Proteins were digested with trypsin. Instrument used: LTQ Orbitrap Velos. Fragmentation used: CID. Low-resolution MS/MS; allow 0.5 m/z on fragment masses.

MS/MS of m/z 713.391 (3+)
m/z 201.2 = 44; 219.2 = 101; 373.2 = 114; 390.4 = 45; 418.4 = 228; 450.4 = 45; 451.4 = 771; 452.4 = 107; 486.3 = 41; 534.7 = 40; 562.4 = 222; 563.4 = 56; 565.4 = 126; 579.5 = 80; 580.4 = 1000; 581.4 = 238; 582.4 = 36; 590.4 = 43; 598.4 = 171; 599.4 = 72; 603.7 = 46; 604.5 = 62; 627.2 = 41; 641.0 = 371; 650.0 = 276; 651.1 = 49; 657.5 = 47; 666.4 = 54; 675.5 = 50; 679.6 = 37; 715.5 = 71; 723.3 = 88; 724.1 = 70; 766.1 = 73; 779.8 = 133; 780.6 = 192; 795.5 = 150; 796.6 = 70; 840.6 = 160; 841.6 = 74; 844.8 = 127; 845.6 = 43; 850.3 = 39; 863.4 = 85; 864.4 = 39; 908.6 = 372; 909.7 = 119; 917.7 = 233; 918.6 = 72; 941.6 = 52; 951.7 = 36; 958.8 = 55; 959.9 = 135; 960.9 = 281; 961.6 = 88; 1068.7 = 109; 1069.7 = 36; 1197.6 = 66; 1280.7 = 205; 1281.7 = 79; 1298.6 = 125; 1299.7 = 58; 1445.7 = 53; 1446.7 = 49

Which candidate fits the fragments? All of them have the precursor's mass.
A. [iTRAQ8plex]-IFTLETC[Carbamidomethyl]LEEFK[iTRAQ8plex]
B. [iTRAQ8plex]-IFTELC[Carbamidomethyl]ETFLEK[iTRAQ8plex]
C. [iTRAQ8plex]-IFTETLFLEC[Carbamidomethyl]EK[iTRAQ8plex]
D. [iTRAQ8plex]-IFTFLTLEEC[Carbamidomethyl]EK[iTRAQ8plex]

Best fit: B

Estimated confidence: firm, 99%
Ion assignments:
ion	m/z
y2	580.4
y1	451.4
b5	908.6
b8-H2O++	641.0
b8++	650.0
y2 iso1	581.4
b1	418.4
y2-H2O	562.4
b8-H2O	1280.7
y4	840.6
b4	795.5
b10++	779.8
b11++	844.8
b2	565.4
b8	1298.6
b5 iso1	909.7
b6	1068.7
y1 iso1	452.4
b9++	723.3
b8-H2O iso1	1281.7
y4 iso1	841.6
b4 iso1	796.6
b7	1197.6
b8 iso1	1299.7
b3	666.4
b9	1445.7
y5	941.6
y3-H2O	675.5
b9 iso1	1446.7
a1	390.4
b7-H2O++	590.4
b6 iso1	1069.7